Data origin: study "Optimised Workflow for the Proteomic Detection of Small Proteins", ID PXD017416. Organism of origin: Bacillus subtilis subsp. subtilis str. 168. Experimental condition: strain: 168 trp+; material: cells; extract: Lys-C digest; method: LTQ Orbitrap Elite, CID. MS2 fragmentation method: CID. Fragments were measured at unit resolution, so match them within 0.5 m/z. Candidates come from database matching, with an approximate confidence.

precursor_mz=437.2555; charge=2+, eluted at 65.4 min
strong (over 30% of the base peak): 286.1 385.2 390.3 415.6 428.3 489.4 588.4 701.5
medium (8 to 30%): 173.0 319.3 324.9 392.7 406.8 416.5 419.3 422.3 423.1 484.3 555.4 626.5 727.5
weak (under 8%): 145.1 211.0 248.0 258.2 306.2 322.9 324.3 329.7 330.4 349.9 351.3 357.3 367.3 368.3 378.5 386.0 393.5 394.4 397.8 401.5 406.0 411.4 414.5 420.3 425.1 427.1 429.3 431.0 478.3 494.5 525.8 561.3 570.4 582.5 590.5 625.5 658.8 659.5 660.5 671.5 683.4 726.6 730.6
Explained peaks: 319.3 (y3 +ATK), 390.3 (y4 +A), 489.4 (y5 +V), 588.4 (y6 +V), 701.5 (y7 +I), 173.0 (b1 +[Carbamyl]-E), 286.1 (b2 +I), 385.2 (b3 +V), 484.3 (b4 +V), 555.4 (b5 +A), 626.5 (b6 +A), 727.5 (b7 +T), 570.4 (y6-H2O), 367.3 (b3-H2O), 145.1 (a1), 258.2 (a2), 357.3 (a3), 428.3 (precursor-H2O++)
Suggested sequence: [Carbamyl]-EIVVAATK 0.90
Modified residues: carbamylation on the N-terminus | Elemental formula: C38H68N10O13 | Cleavages seen: 7 of 7 | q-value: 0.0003 | Protein: Methionine-binding lipoprotein MetQ (metQ, O32167) | Taxon: Bacillus subtilis | Measured neutral mass: 872.496 Da